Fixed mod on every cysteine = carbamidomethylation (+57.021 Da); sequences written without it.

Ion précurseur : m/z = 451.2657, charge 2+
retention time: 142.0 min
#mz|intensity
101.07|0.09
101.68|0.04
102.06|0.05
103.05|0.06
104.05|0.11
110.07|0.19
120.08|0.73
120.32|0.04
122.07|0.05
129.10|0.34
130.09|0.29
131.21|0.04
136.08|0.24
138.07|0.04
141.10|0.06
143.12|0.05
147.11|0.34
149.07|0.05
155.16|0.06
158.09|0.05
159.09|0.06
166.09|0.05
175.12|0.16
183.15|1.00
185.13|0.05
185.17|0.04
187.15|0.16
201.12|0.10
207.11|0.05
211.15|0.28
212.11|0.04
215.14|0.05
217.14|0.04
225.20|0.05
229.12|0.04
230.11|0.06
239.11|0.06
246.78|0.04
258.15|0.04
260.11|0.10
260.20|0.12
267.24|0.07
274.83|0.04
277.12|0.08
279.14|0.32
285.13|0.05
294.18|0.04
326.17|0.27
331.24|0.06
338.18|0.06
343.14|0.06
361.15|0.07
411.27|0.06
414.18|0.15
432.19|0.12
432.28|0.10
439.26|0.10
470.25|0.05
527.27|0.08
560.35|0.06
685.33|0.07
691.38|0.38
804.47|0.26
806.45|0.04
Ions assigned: [(101.07, "imm(Q)"), (104.05, "imm(M)"), (129.10, "y1-H2O"), (130.09, "y1-NH3"), (147.11, "y1"), (183.15, "a2"), (211.15, "b2"), (260.20, "y2"), (331.24, "y3"), (343.14, "internal MQT-H2O"), (361.15, "internal MQT"), (432.19, "internal MQTA"), (432.28, "y4"), (470.25, "b4"), (560.35, "y5"), (691.38, "y6"), (804.47, "y7")]
Call: PIMQTAIK
Confidence: firm, 99%
Modified residues: none
Bonds covered: 7 of 7
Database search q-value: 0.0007
Protein: Cytochrome b-c1 complex subunit 7, mitochondrial (QCR7, Q5ABS1)
Location: 54-61
Protein's organism: Candida albicans
Measured neutral mass: 900.517 Da
Order taken from the database: none

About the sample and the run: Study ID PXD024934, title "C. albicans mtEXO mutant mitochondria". The sample was obtained from Candida albicans. Experimental condition: material: isolated mitochondria; extract: FASP trypsin digest. Digestion was done with trypsin. Instrument used: LTQ Orbitrap Elite. Fragmentation used: HCD.